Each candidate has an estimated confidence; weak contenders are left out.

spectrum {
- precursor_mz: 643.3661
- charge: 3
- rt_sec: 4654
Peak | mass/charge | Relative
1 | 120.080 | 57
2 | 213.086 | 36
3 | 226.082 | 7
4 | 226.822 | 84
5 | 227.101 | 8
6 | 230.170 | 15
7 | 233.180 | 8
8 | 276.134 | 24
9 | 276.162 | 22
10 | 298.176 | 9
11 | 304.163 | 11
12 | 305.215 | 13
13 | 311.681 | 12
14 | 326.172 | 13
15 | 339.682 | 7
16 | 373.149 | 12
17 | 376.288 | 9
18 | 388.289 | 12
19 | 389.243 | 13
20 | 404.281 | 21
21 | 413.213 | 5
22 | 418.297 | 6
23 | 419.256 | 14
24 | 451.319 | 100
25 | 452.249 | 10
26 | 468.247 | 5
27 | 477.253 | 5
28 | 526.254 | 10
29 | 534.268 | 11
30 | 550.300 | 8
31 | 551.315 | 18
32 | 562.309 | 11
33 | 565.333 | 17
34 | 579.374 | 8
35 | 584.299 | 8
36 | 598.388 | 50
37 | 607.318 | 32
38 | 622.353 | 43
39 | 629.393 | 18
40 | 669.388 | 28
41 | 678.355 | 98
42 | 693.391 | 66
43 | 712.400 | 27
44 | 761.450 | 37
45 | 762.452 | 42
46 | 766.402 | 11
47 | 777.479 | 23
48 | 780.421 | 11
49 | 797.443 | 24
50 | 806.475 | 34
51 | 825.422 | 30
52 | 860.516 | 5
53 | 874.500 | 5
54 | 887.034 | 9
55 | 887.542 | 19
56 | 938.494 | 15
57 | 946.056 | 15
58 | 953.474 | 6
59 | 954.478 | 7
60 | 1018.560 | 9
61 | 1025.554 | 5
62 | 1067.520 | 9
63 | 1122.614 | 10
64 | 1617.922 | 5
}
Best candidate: (tmtpro)-VM(ox)AALPDIQW(diox)K(tmtpro)
Estimated confidence: 90%
Molecular formula: C75[13C]14H144N16[15N]4O24S
Calculated monoisotopic mass: 1927.0734 Da
Precursor mass error: +1.6 ppm
Matched intensity: 32%
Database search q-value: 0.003
Taxon: Bdellovibrio bacteriovorus
Observed mass: 1927.076 Da
Order not shown by the fragments: none
Fragment matches: 305.215 = whole tag | 326.172 = internal LPD | 376.288 = a1 | 404.281 = b1 | 451.319 = y1 | 551.315 = b2 | 622.353 = b3 | 629.393 = b4-CH4SO | 669.388 = y2 | 693.391 = b4 | 780.421 = y3-NH3 | 797.443 = y3 | 806.475 = b5 | 1018.560 = b7 | 1025.554 = y5 | 1122.614 = y6

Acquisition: The protein sample was treated with trypsin for digestion. Data were collected on Orbitrap Fusion Lumos.